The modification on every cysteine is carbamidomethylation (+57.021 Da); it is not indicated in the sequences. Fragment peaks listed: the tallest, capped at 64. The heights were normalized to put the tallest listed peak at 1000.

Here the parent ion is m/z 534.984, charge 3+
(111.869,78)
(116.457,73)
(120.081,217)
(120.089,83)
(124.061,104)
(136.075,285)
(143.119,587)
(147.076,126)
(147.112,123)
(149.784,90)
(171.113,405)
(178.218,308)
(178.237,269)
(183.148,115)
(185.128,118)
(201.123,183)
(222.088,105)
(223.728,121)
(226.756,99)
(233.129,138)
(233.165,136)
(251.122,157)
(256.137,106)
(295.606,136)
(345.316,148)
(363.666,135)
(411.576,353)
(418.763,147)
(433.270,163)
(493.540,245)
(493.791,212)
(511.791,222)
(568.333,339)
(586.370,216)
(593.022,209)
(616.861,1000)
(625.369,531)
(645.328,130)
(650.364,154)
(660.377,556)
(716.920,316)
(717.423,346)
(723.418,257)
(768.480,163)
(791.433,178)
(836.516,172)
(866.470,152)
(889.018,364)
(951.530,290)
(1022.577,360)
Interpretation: AVLSPLADLHAQVLR [99%]
PTMs: none
Molecular formula: C72H123N21O20
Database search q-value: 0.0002
Measured neutral mass: 1601.930 Da
Residues whose order the peaks leave open: A1-V2, A11-R15
Fragment annotation:
a2: 143.119
b2: 171.113
int LA: 185.128
int LS: 201.123
y7(2+): 418.763
y9(2+): 511.791
y10(2+): 568.333
y5: 586.370
y11(2+): 616.861
y12(2+): 660.377
y13(2+): 716.920
y13(2+) iso1: 717.423
y6: 723.418
y7: 836.516
y8: 951.530
y9: 1022.577

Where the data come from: Proteins were proteolysed with trypsin. The peptide ions were fragmented by HCD; the mass spectrometer was Orbitrap Fusion Lumos.